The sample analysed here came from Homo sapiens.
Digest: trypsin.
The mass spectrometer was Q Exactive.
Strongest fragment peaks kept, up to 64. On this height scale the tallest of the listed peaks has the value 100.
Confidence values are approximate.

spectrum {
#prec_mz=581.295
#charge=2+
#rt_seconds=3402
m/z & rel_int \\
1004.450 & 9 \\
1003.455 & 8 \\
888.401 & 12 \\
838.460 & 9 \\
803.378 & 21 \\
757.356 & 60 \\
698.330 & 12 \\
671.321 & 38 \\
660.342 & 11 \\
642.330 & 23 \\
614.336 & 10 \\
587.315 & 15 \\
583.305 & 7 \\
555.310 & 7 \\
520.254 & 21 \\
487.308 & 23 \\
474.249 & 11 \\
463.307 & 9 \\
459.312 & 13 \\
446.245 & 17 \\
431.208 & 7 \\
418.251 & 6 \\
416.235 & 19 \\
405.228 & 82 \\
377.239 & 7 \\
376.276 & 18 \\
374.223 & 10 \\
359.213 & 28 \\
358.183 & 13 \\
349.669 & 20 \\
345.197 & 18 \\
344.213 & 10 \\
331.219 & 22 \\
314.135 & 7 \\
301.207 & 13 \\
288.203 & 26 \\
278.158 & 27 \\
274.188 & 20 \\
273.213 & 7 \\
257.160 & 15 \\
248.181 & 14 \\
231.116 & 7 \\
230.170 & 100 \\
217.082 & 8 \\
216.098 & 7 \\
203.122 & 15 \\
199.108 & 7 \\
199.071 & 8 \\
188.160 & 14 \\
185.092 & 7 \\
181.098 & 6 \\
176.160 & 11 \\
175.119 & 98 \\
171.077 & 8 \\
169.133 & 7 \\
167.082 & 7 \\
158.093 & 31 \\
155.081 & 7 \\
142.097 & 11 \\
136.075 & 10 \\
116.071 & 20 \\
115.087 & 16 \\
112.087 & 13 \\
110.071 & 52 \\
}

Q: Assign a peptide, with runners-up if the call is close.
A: [TMT6plex]-EGPEN[Deamidated]MVR
Reliability: high, 99%

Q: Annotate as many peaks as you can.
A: 112.087 (Imm-R-17) | 158.093 (y1-17) | 175.119 (y1) | 230.170 (cleaved tag) | 257.160 (y2-17) | 274.188 (y2) | 331.219 (a1) | 359.213 (b1) | 405.228 (y3) | 416.235 (b2) | 520.254 (y4) | 614.336 (a4) | 642.330 (b4) | 757.356 (b5) | 803.378 (y7) | 888.401 (b6)

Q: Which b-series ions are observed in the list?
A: b1, b2, b4, b5 and b6.

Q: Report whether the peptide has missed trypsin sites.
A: No site was missed.